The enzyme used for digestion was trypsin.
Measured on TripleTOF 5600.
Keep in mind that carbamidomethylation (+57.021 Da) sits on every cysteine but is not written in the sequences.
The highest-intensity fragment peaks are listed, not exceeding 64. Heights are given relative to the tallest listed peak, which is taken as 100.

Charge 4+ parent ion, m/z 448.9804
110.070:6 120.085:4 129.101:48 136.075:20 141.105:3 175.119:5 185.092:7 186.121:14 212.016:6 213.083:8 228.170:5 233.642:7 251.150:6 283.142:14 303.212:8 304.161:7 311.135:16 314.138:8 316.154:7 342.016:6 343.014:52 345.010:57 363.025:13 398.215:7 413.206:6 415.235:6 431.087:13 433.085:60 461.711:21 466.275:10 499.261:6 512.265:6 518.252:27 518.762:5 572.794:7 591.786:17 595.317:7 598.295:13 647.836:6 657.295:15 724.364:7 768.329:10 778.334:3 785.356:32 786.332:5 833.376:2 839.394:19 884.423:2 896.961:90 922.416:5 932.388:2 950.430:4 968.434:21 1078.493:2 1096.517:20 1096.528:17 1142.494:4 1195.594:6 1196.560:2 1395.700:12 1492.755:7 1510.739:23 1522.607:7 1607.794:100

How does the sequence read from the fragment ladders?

The precursor, m/z 448.9804 with charge state 4+, has neutral mass 1791.892 Da.

Here is the y series, read from the C-terminus and starting from water plus a proton (19.018):
y1 175.119: +156.101 = R
y2 303.212: +128.093 = K
y3 466.275: +163.063 = Y
y4 595.317: +129.042 = E
y5 724.364: +129.047 = E
y6 839.394: +115.030 = D
y7 968.434: +129.040 = E
y8 1096.528: +128.094 = K
y9 1195.594: +99.066 = V
y11 1395.700: +200.106 = a mass that would fit L/I + S, or T + V
y12 1510.739: +115.039 = D
y13 1607.794: +97.055 = P
From the final y ion to the whole peptide (MH+): 185.11 = a mass that would fit G + K

What the steps support is <185.11>PD<200.106>VKEDEEYKR; they leave the rest open.

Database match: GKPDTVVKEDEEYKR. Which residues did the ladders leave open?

Gap 185.11 -> GK (185.116)
Gap 200.106 -> TV (200.116)
Whole peptide: calculated 1791.900 Da, measured 1791.892.

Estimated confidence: 99%
Peak annotations: 175.119 (y1), 303.212 (y2), 466.275 (y3), 233.642 (y3++), 595.317 (y4), 724.364 (y5), 839.394 (y6), 968.434 (y7), 1096.528 (y8), 1195.594 (y9), 598.295 (y9++), 647.836 (y10++), 1395.700 (y11), 1510.739 (y12), 1607.794 (y13), 186.121 (b2), 950.430 (y7-H2O), 896.961 (p++), 413.206 (PDTV internal), 136.075 (imm. Y)